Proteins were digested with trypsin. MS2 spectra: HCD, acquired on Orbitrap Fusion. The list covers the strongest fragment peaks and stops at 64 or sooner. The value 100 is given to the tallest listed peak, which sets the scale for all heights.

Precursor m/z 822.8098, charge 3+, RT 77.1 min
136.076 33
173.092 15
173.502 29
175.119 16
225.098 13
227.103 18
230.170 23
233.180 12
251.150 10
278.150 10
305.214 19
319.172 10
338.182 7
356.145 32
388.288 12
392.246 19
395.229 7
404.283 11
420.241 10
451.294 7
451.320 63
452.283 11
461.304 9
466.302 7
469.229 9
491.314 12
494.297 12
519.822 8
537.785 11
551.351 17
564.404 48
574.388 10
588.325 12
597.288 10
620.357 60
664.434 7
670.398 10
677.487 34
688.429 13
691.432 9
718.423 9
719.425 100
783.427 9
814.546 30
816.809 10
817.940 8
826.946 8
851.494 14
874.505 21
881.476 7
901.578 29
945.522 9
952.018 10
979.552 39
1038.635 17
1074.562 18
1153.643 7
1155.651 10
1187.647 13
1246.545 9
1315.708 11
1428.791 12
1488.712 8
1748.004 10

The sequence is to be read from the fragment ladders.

The precursor at m/z 822.8098 with charge 3+ has a neutral mass of 2465.408 Da.

y ions, from the C-terminus, starting at water plus a proton (19.018):
y1 451.320: +432.302 = K(+304.21)
y2 564.404: +113.084 = L/I
y3 677.487: +113.083 = L/I
y4 814.546: +137.059 = H
y5 901.578: +87.032 = S
y6 1038.635: +137.057 = H
y(n) 1748.004: +709.369 = a gap (residues unknown)
How far from the last y ion to MH+? 718.41 = a gap (residues unknown)

The b-ion series, read from the N-terminus, with a start of 1.007 (one proton):
b1 392.246: +391.239 = S with the terminal +304.21
b2 491.314: +99.068 = V
b3 620.357: +129.043 = E
b4 719.425: +99.068 = V
b6 945.522: +226.097 = a gap consistent with E + P
b7 1074.562: +129.040 = E
b8 1187.647: +113.085 = L/I
b9 1315.708: +128.061 = Q
b10 1428.791: +113.083 = L/I

Sequence with mass gaps: (+304.21)-SVEV[226.097]ELQLHSHLLK(+304.21). I and L are not distinguished.

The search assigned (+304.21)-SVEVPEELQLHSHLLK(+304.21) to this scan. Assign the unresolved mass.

The gap of 226.097 is PE, calculated 226.095.
The peptide's calculated mass is 2465.414 Da.

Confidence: high
Fragment annotation: y1 = 451.320, y2 = 564.404, y3 = 677.487, y4 = 814.546, y5 = 901.578, y5^2 = 451.294, y6 = 1038.635, y6^2 = 519.822, y12 = 1748.004, y12^2 = 874.505, b1 = 392.246, b2 = 491.314, b3 = 620.357, b4 = 719.425, b6 = 945.522, b7 = 1074.562, b8 = 1187.647, b9 = 1315.708, b10 = 1428.791, b11^2 = 783.427, b12^2 = 826.946, b14^2 = 952.018, y14-18^2 = 979.552, b12-18^2 = 817.940, a4 = 691.432, p-18^3 = 816.809, internal HS = 225.098, internal PE = 227.103, internal LH = 251.150, internal LHS = 338.182, internal PEE = 356.145, internal PEEL = 469.229, internal PEELQ = 597.288, whole tag = 305.214